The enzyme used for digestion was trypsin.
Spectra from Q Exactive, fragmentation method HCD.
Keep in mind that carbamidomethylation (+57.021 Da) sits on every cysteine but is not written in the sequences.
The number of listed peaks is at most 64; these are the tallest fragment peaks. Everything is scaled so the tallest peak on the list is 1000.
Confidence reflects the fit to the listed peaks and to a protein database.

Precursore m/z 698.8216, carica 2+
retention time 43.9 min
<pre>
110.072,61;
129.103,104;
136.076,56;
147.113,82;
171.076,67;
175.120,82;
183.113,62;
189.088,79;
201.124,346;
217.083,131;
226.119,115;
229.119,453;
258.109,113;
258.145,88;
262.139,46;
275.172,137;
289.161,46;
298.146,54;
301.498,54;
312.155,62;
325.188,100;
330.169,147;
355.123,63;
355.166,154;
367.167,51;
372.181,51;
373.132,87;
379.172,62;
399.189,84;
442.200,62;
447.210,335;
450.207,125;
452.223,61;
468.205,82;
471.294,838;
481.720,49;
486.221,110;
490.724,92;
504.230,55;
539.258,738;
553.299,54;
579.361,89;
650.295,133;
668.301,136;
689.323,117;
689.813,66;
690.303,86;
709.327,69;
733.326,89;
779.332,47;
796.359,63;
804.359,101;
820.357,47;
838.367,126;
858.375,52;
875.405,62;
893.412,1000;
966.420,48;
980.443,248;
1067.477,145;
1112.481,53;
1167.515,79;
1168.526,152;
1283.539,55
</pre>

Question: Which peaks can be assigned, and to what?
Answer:
ion	m/z
y(5)	442.20
y(6) +P	539.26
y(7) +E	668.30
y(8) +Q	796.36
y(9) +P	893.41
y(9)++	447.21
y(10) +S	980.44
y(10)++	490.72
y(11) +S	1067.48
y(12) +T	1168.53
y(13) +D	1283.54
b(2) +LD	229.12
b(3) +T	330.17
b(5) +SS	504.23
b(8) +PQE	858.38
y(7)-H2O	650.30
y(8)-NH3	779.33
y(9)-H2O	875.41
y(10)-H2O++	481.72
b(3)-H2O	312.16
b(4)-H2O	399.19
b(5)-H2O	486.22
a(2)	201.12
precursor-H2O++	689.81
precursor-NH3++	690.30
TS-H2O internal	171.08
TS internal	189.09
DT internal	217.08
PQ internal	226.12
QE internal	258.11
PSGH internal	379.17
PSGHA internal	450.21
H immonium	110.07

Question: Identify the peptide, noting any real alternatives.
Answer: LDTSSPQEPSGHAA (confidence 99%)

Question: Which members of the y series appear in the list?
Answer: y5, y6, y7, y8, y9, y10, y11, y12 and y13.

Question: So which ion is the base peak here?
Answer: The peak at m/z 893.412 comes from y(9), that is, the last 9 residues (PQEPSGHAA), charge 1+.